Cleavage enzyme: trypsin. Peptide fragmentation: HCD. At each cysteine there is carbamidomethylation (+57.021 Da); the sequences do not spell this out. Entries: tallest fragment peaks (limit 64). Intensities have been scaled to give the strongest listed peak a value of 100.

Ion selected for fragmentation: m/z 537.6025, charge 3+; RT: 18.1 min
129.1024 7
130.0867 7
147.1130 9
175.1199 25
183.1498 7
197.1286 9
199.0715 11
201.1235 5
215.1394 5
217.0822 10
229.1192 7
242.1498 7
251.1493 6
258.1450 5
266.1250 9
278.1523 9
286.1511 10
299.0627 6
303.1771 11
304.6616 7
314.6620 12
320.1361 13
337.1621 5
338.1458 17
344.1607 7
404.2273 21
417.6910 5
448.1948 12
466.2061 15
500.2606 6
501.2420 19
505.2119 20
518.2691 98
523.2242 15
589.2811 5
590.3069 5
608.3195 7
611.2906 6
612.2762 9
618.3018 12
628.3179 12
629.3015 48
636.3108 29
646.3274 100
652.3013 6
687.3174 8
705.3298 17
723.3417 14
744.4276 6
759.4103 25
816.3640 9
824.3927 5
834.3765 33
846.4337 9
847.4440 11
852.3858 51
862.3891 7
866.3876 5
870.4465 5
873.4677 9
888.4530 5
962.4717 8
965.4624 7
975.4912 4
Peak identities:
- 175.1199: y1 +R
- 303.1771: y2 +Q
- 404.2273: y3 +T
- 518.2691: y4 +N
- 646.3274: y5 +Q
- 759.4103: y6 +I
- 888.4530: y7 +E
- 975.4912: y8 +S
- 338.1458: b3 +EAH
- 466.2061: b4 +Q
- 523.2242: b5 +G
- 636.3108: b6 +L
- 723.3417: b7 +S
- 852.3858: b8 +E
- 965.4624: b9 +I
- 286.1511: y2-NH3
- 500.2606: y4-H2O
- 501.2420: y4-NH3
- 628.3179: y5-H2O
- 629.3015: y5-NH3
- 314.6620: y5-H2O(2+)
- 870.4465: y7-H2O
- 320.1361: b3-H2O
- 448.1948: b4-H2O
- 505.2119: b5-H2O
- 618.3018: b6-H2O
- 705.3298: b7-H2O
- 834.3765: b8-H2O
- 417.6910: b8-H2O(2+)
- 608.3195: a6
- 824.3927: a8
- 199.0715: internal SE-H2O
- 201.1235: internal LS
- 217.0822: internal SE
- 242.1498: internal IQ
- 258.1450: internal GLS
- 266.1250: internal HQ
- 337.1621: internal AHQ
Best hit: EAHQGLSEIQNTQR (99%)
Calculated mass: 1609.7808 Da; Mass error: +3.0 ppm; Precursor neutral mass: 1609.786 Da; Order not fixed by the main ion series: E1-H3